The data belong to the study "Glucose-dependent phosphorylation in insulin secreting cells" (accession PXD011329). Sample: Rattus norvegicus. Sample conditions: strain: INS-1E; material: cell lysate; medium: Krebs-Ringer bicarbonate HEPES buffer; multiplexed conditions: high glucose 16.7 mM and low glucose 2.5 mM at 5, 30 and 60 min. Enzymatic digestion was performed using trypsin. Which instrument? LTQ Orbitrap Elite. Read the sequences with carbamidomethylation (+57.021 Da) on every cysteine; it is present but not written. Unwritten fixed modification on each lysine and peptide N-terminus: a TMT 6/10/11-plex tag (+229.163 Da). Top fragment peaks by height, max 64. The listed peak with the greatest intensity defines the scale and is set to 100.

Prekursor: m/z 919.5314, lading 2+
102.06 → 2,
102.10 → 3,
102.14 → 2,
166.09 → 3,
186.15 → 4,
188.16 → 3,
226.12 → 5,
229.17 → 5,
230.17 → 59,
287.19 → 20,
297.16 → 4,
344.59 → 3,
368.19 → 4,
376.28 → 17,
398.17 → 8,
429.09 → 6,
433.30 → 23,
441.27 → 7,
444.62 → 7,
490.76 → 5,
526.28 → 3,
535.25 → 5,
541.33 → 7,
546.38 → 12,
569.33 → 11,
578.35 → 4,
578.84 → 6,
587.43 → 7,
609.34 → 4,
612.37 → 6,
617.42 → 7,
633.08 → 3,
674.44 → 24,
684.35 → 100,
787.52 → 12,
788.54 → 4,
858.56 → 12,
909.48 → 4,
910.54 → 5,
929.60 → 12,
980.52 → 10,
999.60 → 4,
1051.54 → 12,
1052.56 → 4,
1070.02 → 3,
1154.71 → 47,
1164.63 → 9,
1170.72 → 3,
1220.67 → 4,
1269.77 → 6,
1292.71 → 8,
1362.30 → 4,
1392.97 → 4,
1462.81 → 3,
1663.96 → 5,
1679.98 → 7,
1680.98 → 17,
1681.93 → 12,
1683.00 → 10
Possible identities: {"GPGQDPQAALGALGK": "very strong"}
Calculated mass: 1837.0463 Da
Mass error: +1.0 ppm
Matched intensity: 69%
Bonds covered: 12 of 14
Observed mass: 1837.048 Da
Order taken from the database: P2-G3, P6-Q7
Peak annotations: 376.28: y1, 433.30: y2, 546.38: y3, 617.42: y4, 674.44: y5, 787.52: y6, 858.56: y7, 929.60: y8, 1154.71: y10, 287.19: b1, 441.27: b3, 569.33: b4, 684.35: b5, 1051.54: b9, 1164.63: b10, 541.33: a4, 910.54: precursor-18^2, 226.12: int(PQ), 297.16: int(PQA), 368.19: int(PQAA), 398.17: int(PGQD), 230.17: cleaved tag